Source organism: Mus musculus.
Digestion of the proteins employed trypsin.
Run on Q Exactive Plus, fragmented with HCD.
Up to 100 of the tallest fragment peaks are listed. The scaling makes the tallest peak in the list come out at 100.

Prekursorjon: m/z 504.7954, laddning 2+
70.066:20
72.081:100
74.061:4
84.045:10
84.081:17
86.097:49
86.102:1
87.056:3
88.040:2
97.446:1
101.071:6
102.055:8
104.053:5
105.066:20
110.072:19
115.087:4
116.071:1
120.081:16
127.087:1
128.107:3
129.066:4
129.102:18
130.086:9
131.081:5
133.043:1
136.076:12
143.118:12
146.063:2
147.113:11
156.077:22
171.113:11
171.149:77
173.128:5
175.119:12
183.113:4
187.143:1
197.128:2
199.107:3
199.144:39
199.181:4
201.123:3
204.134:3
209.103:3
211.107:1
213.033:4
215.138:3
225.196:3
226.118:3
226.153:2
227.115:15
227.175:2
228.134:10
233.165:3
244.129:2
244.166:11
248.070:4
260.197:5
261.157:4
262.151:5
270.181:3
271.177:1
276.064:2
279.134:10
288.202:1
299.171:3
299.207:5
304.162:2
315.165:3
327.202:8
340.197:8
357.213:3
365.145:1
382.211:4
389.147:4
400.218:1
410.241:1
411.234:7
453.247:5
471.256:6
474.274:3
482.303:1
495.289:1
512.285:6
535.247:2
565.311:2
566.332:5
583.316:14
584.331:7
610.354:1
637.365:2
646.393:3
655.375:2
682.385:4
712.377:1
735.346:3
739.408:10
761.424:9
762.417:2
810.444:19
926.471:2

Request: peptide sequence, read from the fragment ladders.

A neutral mass of 1007.576 Da follows from the precursor at m/z 504.7954 with charge 2+.

The y series is read from the C-terminus and starts from water plus a proton (19.018):
y1 156.077: +137.059 = H
y2 227.115: +71.038 = A
y3 340.197: +113.082 = L/I
y4 411.234: +71.037 = A
y5 512.285: +101.051 = T
y6 583.316: +71.031 = A
y7 682.385: +99.069 = V
y8 739.408: +57.023 = G
y9 810.444: +71.036 = A
Interval from the last y ion to the full peptide (MH+): 198.14 = maybe V + V

Start at 1.007 (a proton) and follow the b series from the N-terminus:
b2 199.144: +198.137 = maybe V + V
b3 270.181: +71.037 = A
b4 327.202: +57.021 = G

The steps fix <gap 198.137>AGVATALAH, where a mass stands for residues that they leave open. Read L as L or I.

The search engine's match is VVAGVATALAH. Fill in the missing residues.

VV weighs 198.137, for the gap of 198.137.
Calculated mass 1007.576 Da; observed 1007.576 Da.

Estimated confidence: very high
Fragment ions: imm(V) (72.081); imm(T) (74.061); imm(L/I) (86.097); internal AG-28 (101.071); imm(H) (110.072); internal AG (129.066); internal VA-28 (143.118); y1 (156.077); internal VA (171.113); a2 (171.149); b2 (199.144); y2-18 (209.103); internal ATA-18 (226.118); y2 (227.115); internal VAG (228.134); internal ATA (244.129); b3 (270.181); internal AGVA (299.171); a4 (299.207); b4 (327.202); y3 (340.197); internal ATAL (357.213); y4 (411.234); y5 (512.285); y6-18 (565.311); y6 (583.316); y7 (682.385); y8 (739.408); y9 (810.444)